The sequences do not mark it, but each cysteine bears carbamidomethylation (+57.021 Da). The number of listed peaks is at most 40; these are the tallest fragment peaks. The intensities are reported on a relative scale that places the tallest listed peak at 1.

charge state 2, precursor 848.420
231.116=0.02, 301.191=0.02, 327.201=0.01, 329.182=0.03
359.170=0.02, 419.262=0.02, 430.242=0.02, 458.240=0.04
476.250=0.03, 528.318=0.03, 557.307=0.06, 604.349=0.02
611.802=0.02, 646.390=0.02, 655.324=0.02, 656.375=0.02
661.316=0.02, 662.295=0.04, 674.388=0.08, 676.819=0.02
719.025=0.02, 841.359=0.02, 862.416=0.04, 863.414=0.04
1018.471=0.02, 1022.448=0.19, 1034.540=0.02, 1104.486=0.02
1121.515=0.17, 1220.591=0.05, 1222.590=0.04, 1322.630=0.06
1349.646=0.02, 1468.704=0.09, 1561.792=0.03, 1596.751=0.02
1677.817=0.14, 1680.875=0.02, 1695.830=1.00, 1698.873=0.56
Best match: VGAFTVVCK(+72.02)DAEEAK, probability 75%
Peak identities: 1695.830: prec; 1022.448: y8; 1121.515: y9; 1468.704: y12; 674.388: b7; 557.307: b6-H2O; 1220.591: b11; 662.295: y6; 863.414: y7 isotope; 862.416: y7; 458.240: b5-H2O; 476.250: b5; 329.182: y3-H2O; 661.316: y11++; 656.375: b7-H2O; 646.390: a7; 1596.751: y14; 1034.540: b9; 1349.646: b12; 1104.486: y9-NH3

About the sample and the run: This sample is of Mus musculus origin. Recorded for this sample: material: kidney. Digest: trypsin. Data were collected on timsTOF Pro. The software merged each recognised isotope cluster into one peak at charge 1.